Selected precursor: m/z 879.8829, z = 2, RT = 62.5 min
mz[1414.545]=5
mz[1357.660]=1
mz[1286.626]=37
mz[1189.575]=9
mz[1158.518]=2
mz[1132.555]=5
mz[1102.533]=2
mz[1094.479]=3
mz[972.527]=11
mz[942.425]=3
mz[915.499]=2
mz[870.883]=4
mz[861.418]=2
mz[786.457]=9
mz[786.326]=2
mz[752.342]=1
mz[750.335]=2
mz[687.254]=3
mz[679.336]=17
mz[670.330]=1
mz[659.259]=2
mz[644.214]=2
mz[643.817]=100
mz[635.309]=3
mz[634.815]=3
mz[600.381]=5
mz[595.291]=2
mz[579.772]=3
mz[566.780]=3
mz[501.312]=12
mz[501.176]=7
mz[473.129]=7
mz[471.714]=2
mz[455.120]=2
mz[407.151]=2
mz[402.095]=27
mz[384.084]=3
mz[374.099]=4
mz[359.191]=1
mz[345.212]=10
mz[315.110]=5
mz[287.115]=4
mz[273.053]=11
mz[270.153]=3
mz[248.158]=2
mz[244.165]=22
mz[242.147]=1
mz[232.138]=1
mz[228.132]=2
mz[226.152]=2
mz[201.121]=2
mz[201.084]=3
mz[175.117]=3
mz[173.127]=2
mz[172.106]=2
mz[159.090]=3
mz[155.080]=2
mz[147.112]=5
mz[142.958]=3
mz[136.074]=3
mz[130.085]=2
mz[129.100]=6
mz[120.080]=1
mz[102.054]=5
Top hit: C[Pyro-carbamidomethyl]EEAPGC[Carbamidomethyl]GEWVRPTK (0.75) or other (0.25)
Ions assigned: 643.817 y(11)(2+); 1286.626 y(11); 402.095 b(3); 679.336 y(12)(2+); 501.312 y(4); 273.053 b(2); 972.527 y(8); 345.212 y(3); 1189.575 y(10); 786.457 y(6); 501.176 PGC[Carbamidomethyl]GE internal; 473.129 b(4); 129.100 y(1)-H2O; 1414.545 b(12); 147.112 y(1); 1132.555 y(9); 315.110 PGC[Carbamidomethyl] internal; 102.054 E immonium; 600.381 y(5); 374.099 a(3); 566.780 y(9)(2+); 159.090 W immonium; 635.309 y(11)-NH3(2+); 384.084 b(3)-H2O; 634.815 y(11)-H2O(2+); 201.084 EA internal; 687.254 PGC[Carbamidomethyl]GEW internal; 248.158 y(2); 915.499 y(7); 595.291 y(10)(2+); 155.080 PG internal; 455.120 b(4)-H2O; 130.085 y(1)-NH3; 670.330 y(12)-H2O(2+); 1357.660 y(12)

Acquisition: organism=Marchantia polymorpha. Sample details: run type: fraction series; material: thallus with rhizoids; pooled conditions: Tak-1, Tak-2, Mpfer-1, Mpmri-1; extract: strong cation exchange fractionation; fraction: SCX fraction 5. The protease used was trypsin. Instrument used: Q Exactive Plus. Fragmentation used: HCD.